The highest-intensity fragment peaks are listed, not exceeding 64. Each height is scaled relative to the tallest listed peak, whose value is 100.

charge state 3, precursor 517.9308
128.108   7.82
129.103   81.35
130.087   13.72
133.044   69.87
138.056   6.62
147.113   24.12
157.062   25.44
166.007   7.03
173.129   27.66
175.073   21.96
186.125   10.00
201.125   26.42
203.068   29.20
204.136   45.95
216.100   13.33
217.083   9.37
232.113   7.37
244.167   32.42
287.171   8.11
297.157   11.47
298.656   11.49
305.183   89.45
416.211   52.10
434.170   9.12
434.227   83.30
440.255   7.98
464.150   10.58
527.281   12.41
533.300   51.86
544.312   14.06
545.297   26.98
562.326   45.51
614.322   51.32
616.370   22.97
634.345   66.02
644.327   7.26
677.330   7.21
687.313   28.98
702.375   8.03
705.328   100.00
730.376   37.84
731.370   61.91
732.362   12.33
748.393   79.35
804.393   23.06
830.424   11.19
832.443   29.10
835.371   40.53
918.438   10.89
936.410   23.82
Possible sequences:
* KLESSC(+57.02)VNTVETGK (99%)
Elemental formula: C63H110N18O25S | Mass error: +6.1 ppm | Share of listed intensity explained: 76% | Backbone bonds with an ion: 9 of 13 | Neutral mass: 1550.771 Da
Fragment ions:
ion	m/z
y1	147.11
y2	204.14
y3	305.18
y4	434.23
y5	533.30
y6	634.35
y7	748.39
b5	545.30
b6	705.33
b7	804.39
b8	918.44
y1-H2O	129.10
y1-NH3	130.09
y2-H2O	186.13
y3-H2O	287.17
y4-H2O	416.21
y7-H2O	730.38
y7-NH3	731.37
y8-NH3	830.42
b4-H2O	440.26
b5-H2O	527.28
b6-H2O	687.31
a6	677.33
internal SS-H2O	157.06
internal TV-CO	173.13
internal SS	175.07
internal TV	201.13
internal NT	216.10
internal ES	217.08
internal SSC(+57.02)V	434.17
internal ESSC(+57.02)	464.15
immonium C(cam)	133.04

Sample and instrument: The sample was prepared from Arabidopsis thaliana. Sample details: strain: Col-0; genotype: wild type; material: seedlings (cotyledons); treatment: lincomycin; time: 6 days after sowing; extract: soluble protein fraction. Proteins were subjected to digestion with trypsin. Which instrument? Q Exactive.